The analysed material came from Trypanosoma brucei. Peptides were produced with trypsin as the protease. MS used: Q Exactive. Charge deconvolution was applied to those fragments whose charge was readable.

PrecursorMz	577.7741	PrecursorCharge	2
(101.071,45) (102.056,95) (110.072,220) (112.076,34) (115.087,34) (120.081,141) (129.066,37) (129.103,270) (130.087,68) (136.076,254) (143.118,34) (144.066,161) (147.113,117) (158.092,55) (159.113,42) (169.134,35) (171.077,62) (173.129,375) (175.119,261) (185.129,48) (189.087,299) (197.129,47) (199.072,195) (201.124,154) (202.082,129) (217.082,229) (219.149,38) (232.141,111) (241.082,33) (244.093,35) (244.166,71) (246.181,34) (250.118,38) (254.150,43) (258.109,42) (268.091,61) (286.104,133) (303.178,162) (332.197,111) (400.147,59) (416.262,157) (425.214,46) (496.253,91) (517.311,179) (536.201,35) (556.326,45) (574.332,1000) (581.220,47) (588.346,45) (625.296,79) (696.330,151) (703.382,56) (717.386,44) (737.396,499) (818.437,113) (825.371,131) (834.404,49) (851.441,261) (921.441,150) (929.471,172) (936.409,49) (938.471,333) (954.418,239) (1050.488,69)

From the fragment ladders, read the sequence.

The neutral mass is 1153.534 Da for the 2+ precursor at m/z 577.7741.

Take water plus a proton (19.018) as the start and read the y series from the C-terminus:
y1 175.119: +156.101 = R
y2 232.141: +57.022 = G
y3 303.178: +71.037 = A
y4 416.262: +113.084 = L/I
y5 517.311: +101.049 = T
y6 574.332: +57.021 = G
y7 737.396: +163.064 = Y
y8 851.441: +114.045 = N
y9 938.471: +87.030 = S
From the last y ion to the whole peptide (MH+): 216.07 = perhaps D + T, or E + S (order unknown)

b ladder (N-terminus first), start = proton (1.007):
b2 217.082: +216.075 = perhaps D + T, or E + S (order unknown)
b? 581.220: +364.138 = residues left unassigned

Reading, N- to C-terminus: [216.075]SNYGTLAGR (unresolved stretches are given as masses). L stands for leucine or isoleucine, which have the same mass.

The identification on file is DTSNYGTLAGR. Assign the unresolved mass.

- DT: calculated 216.075, observed 216.075
The peptide's calculated mass is 1153.536 Da.

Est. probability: 99%
Fragment assignments: 101.071 int. AG-CO; 129.066 int. AG; 136.076 imm Y; 158.092 y1-NH3+; 175.119 y1+; 185.129 int. LA; 189.087 a2+; 199.072 b2-H2O+; 202.082 int. SN; 217.082 b2+; 232.141 y2+; 286.104 b3-H2O+; 303.178 y3+; 400.147 b4-H2O+; 416.262 y4+; 517.311 y5+; 556.326 y6-H2O+; 574.332 y6+; 581.220 b5+; 737.396 y7+; 834.404 y8-NH3+; 851.441 y8+; 921.441 y9-NH3+; 938.471 y9+